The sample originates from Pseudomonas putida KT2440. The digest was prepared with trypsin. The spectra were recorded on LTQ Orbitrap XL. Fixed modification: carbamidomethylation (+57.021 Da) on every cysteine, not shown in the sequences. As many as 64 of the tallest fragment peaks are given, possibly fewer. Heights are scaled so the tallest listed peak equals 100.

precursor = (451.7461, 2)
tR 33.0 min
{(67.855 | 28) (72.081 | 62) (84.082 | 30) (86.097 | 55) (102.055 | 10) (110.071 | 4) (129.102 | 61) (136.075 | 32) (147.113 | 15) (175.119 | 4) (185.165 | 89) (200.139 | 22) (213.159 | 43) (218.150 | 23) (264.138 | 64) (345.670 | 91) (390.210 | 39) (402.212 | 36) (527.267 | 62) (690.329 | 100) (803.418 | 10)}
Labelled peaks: 72.081 V immonium; 86.097 L/I immonium; 110.071 H immonium; 136.075 Y immonium; 175.119 y1; 185.165 a2; 213.159 b2; 264.138 y4 2+; 345.670 y5 2+; 390.210 y3; 402.212 y6 2+; 527.267 y4; 690.329 y5; 803.418 y6
Proposed sequence: VLYHSQR
Confidence in the match: secure, 99%
Could also be: none
Formula: C40H63N13O11; Theoretical neutral mass: 901.4770 Da; Mass error: +0.7 ppm; Explained intensity: 79%; Protein match: Phosphonate dehydrogenase (ptxD, Q88HI1); Protein positions: 172-178; Neutral mass: 901.478 Da